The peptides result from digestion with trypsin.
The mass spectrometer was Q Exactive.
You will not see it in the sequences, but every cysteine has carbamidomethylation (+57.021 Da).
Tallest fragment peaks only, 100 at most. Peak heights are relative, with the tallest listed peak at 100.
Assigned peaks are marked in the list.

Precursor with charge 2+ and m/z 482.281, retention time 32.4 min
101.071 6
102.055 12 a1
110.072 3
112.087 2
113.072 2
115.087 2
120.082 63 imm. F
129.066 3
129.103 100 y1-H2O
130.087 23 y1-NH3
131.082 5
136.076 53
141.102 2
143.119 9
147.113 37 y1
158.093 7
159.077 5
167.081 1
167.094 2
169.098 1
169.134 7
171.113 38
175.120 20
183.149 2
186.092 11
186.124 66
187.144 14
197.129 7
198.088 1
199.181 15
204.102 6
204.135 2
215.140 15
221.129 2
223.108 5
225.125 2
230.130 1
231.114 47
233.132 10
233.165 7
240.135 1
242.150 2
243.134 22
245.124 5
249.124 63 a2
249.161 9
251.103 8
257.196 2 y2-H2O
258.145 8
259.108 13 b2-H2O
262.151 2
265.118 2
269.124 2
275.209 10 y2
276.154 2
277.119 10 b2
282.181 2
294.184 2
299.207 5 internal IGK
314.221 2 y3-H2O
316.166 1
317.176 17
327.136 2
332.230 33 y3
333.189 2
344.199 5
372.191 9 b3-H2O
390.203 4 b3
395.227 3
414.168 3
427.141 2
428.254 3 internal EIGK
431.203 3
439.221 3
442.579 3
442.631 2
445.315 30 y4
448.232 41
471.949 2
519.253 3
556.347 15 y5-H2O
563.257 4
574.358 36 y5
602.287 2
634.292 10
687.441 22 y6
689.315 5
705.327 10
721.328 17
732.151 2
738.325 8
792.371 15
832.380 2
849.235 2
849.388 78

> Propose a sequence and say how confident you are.
EFIEIGKK (confidence 99%)
Probably mixed in: IGASADWSR, charge 2, m/z 481.74; its peaks: 171.11 (b2); 175.12 (y1); 242.15 (b3); 262.15 (y2); 448.23 (y3); 563.26 (y4); 634.29 (y5); 721.33 (y6); 792.37 (y7); 849.39 (y8)